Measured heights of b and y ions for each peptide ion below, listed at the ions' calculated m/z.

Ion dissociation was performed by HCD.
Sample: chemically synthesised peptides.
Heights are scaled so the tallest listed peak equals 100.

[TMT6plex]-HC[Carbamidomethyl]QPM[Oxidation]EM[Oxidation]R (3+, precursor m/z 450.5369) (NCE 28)
367.229 : 100 [b1] | 328.163 : 85 [b3 2+] | 527.260 : 62 [b2] |
695.285 : 56 [y5] | 655.318 : 46 [b3] | 348.146 : 45 [y5 2+] |
264.134 : 30 [b2 2+] | 451.197 : 22 [y3] | 184.118 : 20 [b1 2+] |
322.154 : 13 [y2] | 598.232 : 12 [y4] | 175.119 : 7 [y1] |
376.689 : 6 [b4 2+] | 450.207 : 6 [b5 2+] | 514.728 : 2 [b6 2+] |
823.344 : 2 [y6]

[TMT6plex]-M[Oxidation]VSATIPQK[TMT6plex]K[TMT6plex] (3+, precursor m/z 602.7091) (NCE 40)
479.826 : 100 [y4 2+] | 958.645 : 89 [y4] | 376.276 : 25 [y1] |
536.368 : 21 [y5 2+] | 665.927 : 15 [y8 2+] | 622.411 : 13 [y7 2+] |
715.461 : 13 [y9 2+] | 377.206 : 11 [b1] | 733.534 : 11 [y2] |
735.391 : 11 [b5] | 586.892 : 7 [y6 2+] | 634.343 : 7 [b4] |
861.592 : 7 [y3] | 1071.729 : 6 [y5] | 1172.777 : 5 [y6] |
367.270 : 4 [y2 2+] | 476.274 : 4 [b2] | 563.306 : 4 [b3] |
431.300 : 3 [y3 2+] | 848.475 : 3 [b6] | 1243.814 : 2 [y7] |
1330.846 : 2 [y8]

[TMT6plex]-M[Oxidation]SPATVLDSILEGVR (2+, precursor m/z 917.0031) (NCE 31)
773.452 : 100 [y7] | 331.209 : 67 [y3] | 377.206 : 50 [b1] |
464.238 : 42 [b2] | 175.119 : 33 [y1] | 1060.555 : 17 [b8] |
1369.769 : 17 [y13] | 832.444 : 8 [b6] | 888.479 : 8 [y8] |
1001.563 : 8 [y9] | 1456.801 : 8 [y14]

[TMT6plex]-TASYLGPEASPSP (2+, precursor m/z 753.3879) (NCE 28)
1206.620 : 100 [b10] | 300.155 : 82 [y3] | 765.434 : 49 [b5] |
822.456 : 47 [b6] | 1119.588 : 32 [b9] | 116.071 : 24 [y1] |
1048.551 : 23 [b8] | 387.187 : 18 [y4] | 652.350 : 18 [b4] |
203.103 : 13 [y2] | 1390.705 : 9 [b12] | 489.287 : 4 [b3] |
684.320 : 3 [y7]

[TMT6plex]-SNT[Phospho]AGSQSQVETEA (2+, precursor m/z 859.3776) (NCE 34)
740.318 : 100 [b5] | 955.408 : 89 [b7] | 1269.567 : 77 [b10] |
683.296 : 69 [b4] | 320.145 : 61 [y3] | 1170.499 : 60 [b9] |
431.245 : 41 [b2] | 219.098 : 36 [y2] | 1042.440 : 28 [b8]

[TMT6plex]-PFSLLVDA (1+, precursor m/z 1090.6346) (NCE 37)
561.323 : 100 [b3] | 674.407 : 75 [b4] | 787.492 : 44 [b5] |
474.291 : 39 [b2] | 1001.587 : 12 [b7] | 886.560 : 8 [b6] |
327.223 : 3 [b1]